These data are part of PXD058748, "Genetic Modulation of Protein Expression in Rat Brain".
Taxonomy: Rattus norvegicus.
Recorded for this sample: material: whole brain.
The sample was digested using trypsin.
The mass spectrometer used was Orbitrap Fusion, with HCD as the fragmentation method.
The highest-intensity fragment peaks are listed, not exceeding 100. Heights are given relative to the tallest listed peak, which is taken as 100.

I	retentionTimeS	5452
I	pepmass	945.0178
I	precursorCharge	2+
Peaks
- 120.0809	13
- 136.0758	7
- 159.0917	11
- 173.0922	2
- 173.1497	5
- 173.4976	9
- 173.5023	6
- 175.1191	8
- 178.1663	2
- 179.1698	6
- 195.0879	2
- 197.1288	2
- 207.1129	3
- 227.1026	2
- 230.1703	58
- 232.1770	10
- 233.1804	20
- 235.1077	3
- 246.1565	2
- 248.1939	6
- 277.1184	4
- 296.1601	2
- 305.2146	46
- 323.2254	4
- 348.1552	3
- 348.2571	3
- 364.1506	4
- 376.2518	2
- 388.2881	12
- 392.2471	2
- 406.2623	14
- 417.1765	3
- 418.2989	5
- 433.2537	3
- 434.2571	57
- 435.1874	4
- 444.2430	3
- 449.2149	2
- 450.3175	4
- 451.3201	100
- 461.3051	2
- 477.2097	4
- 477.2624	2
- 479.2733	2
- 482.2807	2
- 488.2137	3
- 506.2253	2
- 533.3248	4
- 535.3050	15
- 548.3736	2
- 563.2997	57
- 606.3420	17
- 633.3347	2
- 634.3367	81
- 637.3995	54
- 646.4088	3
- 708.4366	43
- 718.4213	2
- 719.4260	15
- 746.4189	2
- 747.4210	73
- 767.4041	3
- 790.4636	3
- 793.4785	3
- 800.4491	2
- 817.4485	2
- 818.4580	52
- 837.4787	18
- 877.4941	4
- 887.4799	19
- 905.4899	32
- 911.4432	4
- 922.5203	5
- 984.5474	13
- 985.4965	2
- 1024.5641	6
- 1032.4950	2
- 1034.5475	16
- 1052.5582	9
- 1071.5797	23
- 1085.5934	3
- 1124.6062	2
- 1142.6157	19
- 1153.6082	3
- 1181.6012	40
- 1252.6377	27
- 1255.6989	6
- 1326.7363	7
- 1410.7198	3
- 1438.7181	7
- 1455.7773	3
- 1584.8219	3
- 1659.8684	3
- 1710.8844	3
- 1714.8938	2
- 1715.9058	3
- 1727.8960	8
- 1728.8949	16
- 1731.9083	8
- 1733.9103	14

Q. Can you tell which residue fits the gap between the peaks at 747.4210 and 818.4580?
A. The interval measures 71.0370 and matches alanine (A), residue mass 71.0371.

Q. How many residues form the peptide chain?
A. Number of residues: 11.

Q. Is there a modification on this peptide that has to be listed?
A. Yes, it bears a TMTpro tag on the N-terminus and a TMTpro tag on K11.

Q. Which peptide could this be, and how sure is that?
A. (tmtpro)-EEALASFEAWK(tmtpro) - 0.99

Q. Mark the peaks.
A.
immonium F 120.0809
immonium W 159.0917
int(SF-CO) 207.1129
int(SF) 235.1077
int(FE) 277.1184
cleaved tag 305.2146
int(FEA) 348.1552
int(SFE) 364.1506
a1 406.2623
b1 434.2571
int(ASFE) 435.1874
y1 451.3201
a2 535.3050
b2 563.2997
a3 606.3420
b3 634.3367
y2 637.3995
y3 708.4366
a4 719.4260
b4 747.4210
a5 790.4636
b5-H2O 800.4491
b5 818.4580
y4 837.4787
a6 877.4941
b6-H2O 887.4799
b6 905.4899
y5 984.5474
a7 1024.5641
b7-H2O 1034.5475
b7 1052.5582
y6 1071.5797
y7-H2O 1124.6062
y7 1142.6157
a8 1153.6082
b8 1181.6012
b9 1252.6377
y8 1255.6989
y9 1326.7363
a10 1410.7198
b10 1438.7181
y10 1455.7773